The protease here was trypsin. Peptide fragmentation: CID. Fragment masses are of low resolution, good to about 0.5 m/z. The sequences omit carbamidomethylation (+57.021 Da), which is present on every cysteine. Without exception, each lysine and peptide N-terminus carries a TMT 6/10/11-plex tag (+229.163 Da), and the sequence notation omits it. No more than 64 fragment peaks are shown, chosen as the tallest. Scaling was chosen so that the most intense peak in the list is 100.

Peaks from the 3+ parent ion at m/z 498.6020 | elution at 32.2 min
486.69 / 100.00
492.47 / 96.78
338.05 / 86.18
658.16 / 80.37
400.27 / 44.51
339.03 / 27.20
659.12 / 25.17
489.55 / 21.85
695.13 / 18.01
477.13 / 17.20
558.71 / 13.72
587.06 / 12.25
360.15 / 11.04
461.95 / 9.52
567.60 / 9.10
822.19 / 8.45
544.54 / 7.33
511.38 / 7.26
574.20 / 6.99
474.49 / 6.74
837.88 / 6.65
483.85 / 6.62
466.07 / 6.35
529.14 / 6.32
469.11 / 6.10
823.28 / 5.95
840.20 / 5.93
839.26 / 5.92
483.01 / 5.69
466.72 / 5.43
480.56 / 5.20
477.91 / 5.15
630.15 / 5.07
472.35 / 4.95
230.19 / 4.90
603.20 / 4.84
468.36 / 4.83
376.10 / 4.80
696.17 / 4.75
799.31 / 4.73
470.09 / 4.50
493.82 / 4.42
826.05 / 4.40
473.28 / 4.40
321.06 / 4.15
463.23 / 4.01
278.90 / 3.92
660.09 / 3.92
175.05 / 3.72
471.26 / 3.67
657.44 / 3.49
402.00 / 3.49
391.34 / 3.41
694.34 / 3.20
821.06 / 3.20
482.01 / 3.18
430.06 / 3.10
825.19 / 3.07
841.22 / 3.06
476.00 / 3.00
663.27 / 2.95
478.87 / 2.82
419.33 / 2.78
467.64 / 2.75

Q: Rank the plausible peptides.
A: GGYSTPQTLANR
Probability: 98%

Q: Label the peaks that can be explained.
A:
y1	175.05
y3	360.15
y7(2+)	400.27
parent-H2O(3+)	492.47
b9-H2O(2+)	558.71
b9(2+)	567.60
y5	574.20
b5	695.13
b5+i	696.17
y7	799.31

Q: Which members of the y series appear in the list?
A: y1, y3, y5 and y7.

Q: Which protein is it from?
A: Calcium-activated potassium channel subunit alpha-1 (Kcnma1, Q08460), residues 1057 to 1068.